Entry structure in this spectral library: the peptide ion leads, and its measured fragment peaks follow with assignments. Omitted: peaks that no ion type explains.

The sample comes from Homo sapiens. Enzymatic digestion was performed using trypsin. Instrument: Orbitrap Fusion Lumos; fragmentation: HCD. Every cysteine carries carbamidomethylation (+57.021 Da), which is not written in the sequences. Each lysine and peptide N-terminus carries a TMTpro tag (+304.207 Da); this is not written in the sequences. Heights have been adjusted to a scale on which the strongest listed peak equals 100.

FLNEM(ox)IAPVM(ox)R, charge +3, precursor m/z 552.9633
pk 175.119 10 (y1)
pk 226.082 6 (internal NE-H2O)
pk 227.642 4 (y4-CH4SO²⁺)
pk 228.134 3 (internal LN)
pk 244.093 5 (internal NE)
pk 258.156 3 (y2-CH4SO)
pk 259.075 9 (internal EM(ox)-H2O)
pk 259.641 18 (y4²⁺)
pk 277.085 11 (internal EM(ox))
pk 305.214 6 (cleaved tag)
pk 344.164 3 (internal PVM(ox))
pk 357.224 3 (y3-CH4SO)
pk 373.117 4 (internal NEM(ox)-H2O)
pk 391.128 6 (internal NEM(ox))
pk 421.223 5 (y3)
pk 424.288 11 (a1)
pk 452.283 72 (b1)
pk 454.277 100 (y4-CH4SO)
pk 501.249 3 (y4-NH3)
pk 518.275 61 (y4)
pk 525.314 66 (y5-CH4SO)
pk 537.372 6 (a2)
pk 565.367 53 (b2)
pk 589.312 41 (y5)
pk 638.398 42 (y6-CH4SO)
pk 651.416 5 (a3)
pk 679.410 66 (b3)
pk 702.396 22 (y6)
pk 780.458 8 (a4)
pk 785.433 7 (y7-CH4SO)
pk 791.427 8 (b4-NH3)
pk 808.452 58 (b4)
pk 849.431 3 (y7)
pk 891.489 9 (b5-CH4SO)
pk 938.461 9 (b5-NH3)
pk 955.487 26 (b5)
Estimated confidence: almost certain, 99%

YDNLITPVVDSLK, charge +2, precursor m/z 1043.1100
pk 305.214 14 (cleaved tag)
pk 411.223 5 (internal PVVD)
pk 440.283 7 (a1)
pk 451.320 61 (y1)
pk 468.278 17 (b1)
pk 564.404 15 (y2)
pk 583.305 35 (b2)
pk 651.436 45 (y3)
pk 669.352 7 (a3)
pk 697.348 47 (b3)
pk 766.462 29 (y4)
pk 782.437 26 (a4)
pk 810.432 76 (b4)
pk 865.531 22 (y5)
pk 895.522 10 (a5)
pk 906.487 3 (b5-NH3)
pk 923.516 85 (b5)
pk 964.601 4 (y6)
pk 996.566 4 (a6)
pk 1006.554 22 (b6-H2O)
pk 1024.563 61 (b6)
pk 1034.104 7 (p-H2O²⁺)
pk 1061.653 100 (y7)
pk 1162.700 55 (y8)
pk 1220.683 15 (b8)
pk 1275.785 17 (y9)
pk 1319.753 7 (b9)
pk 1388.870 4 (y10)
pk 1434.779 13 (b10)
pk 1502.910 8 (y11)
pk 1617.936 5 (y12)
Estimated confidence: almost certain, 99%

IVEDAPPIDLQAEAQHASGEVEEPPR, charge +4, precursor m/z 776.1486
pk 110.071 13 (immonium H)
pk 175.119 5 (y1)
pk 227.066 5 (internal ED-H2O)
pk 229.118 3 (internal VE)
pk 245.077 3 (internal ED)
pk 308.196 4 (internal PPI)
pk 326.171 12 (internal PID)
pk 344.145 6 (internal VED)
pk 352.197 7 (y3-NH3)
pk 369.224 41 (y3)
pk 390.304 7 (a1)
pk 418.298 36 (b1)
pk 423.223 20 (internal PPID)
pk 439.255 4 (internal PIDL)
pk 498.267 11 (y4)
pk 517.367 30 (b2)
pk 536.308 4 (internal PPIDL)
pk 567.313 4 (internal PIDLQ)
pk 604.288 10 (y11²⁺)
pk 627.309 7 (y5)
pk 646.410 12 (b3)
pk 664.366 5 (internal PPIDLQ)
pk 726.377 10 (y6)
pk 757.373 20 (y21³⁺)
pk 757.707 34 (y21³⁺+i)
pk 761.436 100 (b4)
pk 803.876 7 (y15²⁺)
pk 804.478 8 (a5)
pk 814.463 5 (b5-H2O)
pk 832.473 100 (b5)
pk 859.395 4 (y16-NH3²⁺)
pk 859.894 5 (y16-NH3²⁺+i)
pk 867.905 5 (y16²⁺)
pk 912.441 13 (y8)
pk 924.448 5 (y17²⁺)
pk 981.960 10 (y18²⁺)
pk 999.473 37 (y9)
pk 1038.503 4 (y19²⁺)
pk 1039.005 6 (y19²⁺+i)
pk 1070.510 32 (y10)
pk 1087.029 17 (y20²⁺)
pk 1087.530 28 (y20²⁺+i)
pk 1135.556 9 (y21²⁺)
pk 1136.057 16 (y21²⁺+i)
pk 1207.568 23 (y11)
pk 1335.628 6 (y12)
pk 1406.665 8 (y13)
pk 1535.708 5 (y14)
pk 1606.745 6 (y15)
Estimated confidence: almost certain, 99%